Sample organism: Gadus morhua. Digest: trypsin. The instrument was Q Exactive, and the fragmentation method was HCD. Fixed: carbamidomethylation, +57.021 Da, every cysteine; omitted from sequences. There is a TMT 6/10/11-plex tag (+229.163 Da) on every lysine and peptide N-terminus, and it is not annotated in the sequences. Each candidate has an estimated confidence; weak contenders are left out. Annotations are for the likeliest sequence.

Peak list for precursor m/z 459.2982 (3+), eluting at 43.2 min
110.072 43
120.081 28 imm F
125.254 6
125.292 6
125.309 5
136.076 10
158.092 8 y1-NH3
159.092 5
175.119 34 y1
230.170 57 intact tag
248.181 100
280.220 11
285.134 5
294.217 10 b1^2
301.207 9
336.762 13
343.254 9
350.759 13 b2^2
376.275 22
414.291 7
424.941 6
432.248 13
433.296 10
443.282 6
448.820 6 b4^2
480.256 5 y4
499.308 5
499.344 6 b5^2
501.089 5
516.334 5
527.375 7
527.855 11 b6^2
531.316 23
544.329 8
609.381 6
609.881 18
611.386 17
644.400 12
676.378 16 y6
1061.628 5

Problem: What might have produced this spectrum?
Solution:
* KLPVTGFR	99%

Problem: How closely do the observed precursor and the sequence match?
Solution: Theoretical m/z 459.2990; mass error -1.8 ppm.